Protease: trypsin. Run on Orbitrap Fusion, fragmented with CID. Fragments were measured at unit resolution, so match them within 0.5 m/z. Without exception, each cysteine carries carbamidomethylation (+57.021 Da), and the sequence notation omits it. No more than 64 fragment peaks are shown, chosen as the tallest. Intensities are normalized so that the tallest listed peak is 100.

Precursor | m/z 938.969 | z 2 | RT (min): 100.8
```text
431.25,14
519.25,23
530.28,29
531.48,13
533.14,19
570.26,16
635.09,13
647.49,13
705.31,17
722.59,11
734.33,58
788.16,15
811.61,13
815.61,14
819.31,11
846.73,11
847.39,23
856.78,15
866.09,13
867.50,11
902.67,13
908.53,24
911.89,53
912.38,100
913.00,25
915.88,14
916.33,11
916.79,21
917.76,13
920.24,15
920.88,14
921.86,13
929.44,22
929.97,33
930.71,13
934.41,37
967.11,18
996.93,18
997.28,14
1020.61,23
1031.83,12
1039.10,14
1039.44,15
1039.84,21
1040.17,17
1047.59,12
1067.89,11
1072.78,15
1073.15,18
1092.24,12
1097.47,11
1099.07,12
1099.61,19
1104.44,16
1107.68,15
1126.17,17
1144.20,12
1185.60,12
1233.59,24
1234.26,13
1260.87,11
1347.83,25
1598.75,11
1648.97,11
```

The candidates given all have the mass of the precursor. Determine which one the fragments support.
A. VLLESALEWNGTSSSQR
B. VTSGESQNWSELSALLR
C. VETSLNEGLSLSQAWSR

C fits best. Per candidate, the matched b and y ions number 1 for A, 0 for B and 11 for C.

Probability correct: 99%
What each peak is:
- y6, 734.33
- y8, 934.41
- parent-H2O++, 929.97
- b5, 530.28
- y11, 1233.59
- y7, 847.39
- y4, 519.25
- y10, 1104.44
- b5 M+1, 531.48
- y9, 1047.59
- b15-NH3, 1598.75